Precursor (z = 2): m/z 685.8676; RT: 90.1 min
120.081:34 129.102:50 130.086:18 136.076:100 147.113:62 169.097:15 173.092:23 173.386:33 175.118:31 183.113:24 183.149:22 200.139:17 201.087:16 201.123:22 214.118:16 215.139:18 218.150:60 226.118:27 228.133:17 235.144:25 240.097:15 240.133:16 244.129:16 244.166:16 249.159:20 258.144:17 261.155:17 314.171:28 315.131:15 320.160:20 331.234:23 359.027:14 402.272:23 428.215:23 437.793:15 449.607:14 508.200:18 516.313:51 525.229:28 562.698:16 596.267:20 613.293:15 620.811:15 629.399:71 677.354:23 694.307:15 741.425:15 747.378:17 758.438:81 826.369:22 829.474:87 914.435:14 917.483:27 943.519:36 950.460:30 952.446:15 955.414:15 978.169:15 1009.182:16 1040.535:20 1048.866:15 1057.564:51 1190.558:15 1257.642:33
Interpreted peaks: y1 147.11 | y2 218.15 | y3 331.23 | y4 402.27 | y5 516.31 | y6 629.40 | y7 758.44 | y8 829.47 | y9 943.52 | y10 1057.56 | y12 1257.64 | b3 314.17 | b4 428.22 | b6 613.29 | y1-H2O 129.10 | y1-NH3 130.09 | y2-H2O 200.14 | y2-NH3 201.12 | y10-NH3 1040.54 | y12-NH3²⁺ 620.81 | b5-NH3 525.23 | b6-NH3 596.27 | b9-NH3 952.45 | p-NH3²⁺ 677.35 | internal GE(me)-CO 173.09 | internal GE(me) 201.09 | internal LN 228.13 | internal GE(me)N 315.13
Candidates, best first:
1. LGE(me)NNAELNALAK, probability 0.90
Mods: methylation on E3; Molecular formula: C58H99N17O21; Monoisotopic mass: 1369.7201 Da; Mass error: +0.4 ppm; Matched intensity: 55%; Bonds covered: 11 of 12; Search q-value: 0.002; Order not shown by the fragments: G2-E3

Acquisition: Sample conditions: organism: human gut microbiota; material: fecal microbes (stool). The enzyme used for digestion was trypsin. Spectra from Orbitrap Fusion, fragmentation method HCD.